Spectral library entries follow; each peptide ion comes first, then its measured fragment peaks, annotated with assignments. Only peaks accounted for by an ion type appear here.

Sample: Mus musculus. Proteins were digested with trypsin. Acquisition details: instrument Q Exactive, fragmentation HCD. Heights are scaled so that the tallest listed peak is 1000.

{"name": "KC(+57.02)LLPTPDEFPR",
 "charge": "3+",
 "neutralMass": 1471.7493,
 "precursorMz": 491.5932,
 "peak_mz": [158.092,175.119,185.092,213.087,246.127,272.172,274.121,387.205,419.237,515.298,548.284,663.310,760.363],
 "rel": [214,1000,30,25,21,36,31,25,28,131,157,96,88],
 "assignment": ["y1-NH3","y1","int PD-CO","int PD","int C(+57.02)L-CO","y2","int C(+57.02)L","int C(+57.02)LL","y3","b4","y4","y5","y6"]}
How sure: near certain, 98%